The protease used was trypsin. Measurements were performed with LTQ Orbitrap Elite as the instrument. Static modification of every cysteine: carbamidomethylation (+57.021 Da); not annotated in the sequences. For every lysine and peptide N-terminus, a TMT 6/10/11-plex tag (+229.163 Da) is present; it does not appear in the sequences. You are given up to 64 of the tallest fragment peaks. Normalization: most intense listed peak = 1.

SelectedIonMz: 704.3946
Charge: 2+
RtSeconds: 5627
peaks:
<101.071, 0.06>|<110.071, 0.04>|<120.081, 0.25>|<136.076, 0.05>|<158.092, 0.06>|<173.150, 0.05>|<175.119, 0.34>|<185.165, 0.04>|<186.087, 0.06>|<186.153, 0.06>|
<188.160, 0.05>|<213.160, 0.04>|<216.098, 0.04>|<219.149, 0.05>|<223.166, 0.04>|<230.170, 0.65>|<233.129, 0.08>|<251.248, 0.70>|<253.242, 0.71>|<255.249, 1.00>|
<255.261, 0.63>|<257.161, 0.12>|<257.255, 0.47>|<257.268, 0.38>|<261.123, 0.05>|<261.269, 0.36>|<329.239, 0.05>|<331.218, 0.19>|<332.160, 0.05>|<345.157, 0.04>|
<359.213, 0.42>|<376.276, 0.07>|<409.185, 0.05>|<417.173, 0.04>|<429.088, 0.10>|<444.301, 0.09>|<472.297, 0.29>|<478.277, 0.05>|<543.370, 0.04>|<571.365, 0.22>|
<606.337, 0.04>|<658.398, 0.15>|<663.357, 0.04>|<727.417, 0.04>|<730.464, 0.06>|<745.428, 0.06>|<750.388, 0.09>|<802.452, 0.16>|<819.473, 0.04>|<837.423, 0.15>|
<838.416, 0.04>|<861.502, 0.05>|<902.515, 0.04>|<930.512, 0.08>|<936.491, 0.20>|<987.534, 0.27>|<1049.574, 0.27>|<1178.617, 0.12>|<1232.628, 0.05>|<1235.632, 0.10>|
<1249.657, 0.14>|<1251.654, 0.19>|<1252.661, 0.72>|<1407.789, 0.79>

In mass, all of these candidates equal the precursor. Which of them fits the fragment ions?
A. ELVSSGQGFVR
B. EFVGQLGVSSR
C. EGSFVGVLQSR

Best fit: A

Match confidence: 99%
Fragment ions: 175.119 y1; 478.277 y4; 606.337 y5; 663.357 y6; 750.388 y7; 837.423 y8; 936.491 y9; 1049.574 y10; 359.213 b1; 472.297 b2; 571.365 b3; 658.398 b4; 745.428 b5; 802.452 b6; 930.512 b7; 987.534 b8; 158.092 y1-NH3; 257.161 y2-NH3; 727.417 b5-H2O; 331.218 a1; 444.301 a2; 543.370 a3; 902.515 a7; 1407.789 parent; 101.071 Imm-Q; 120.081 Imm-F; 230.170 tag ion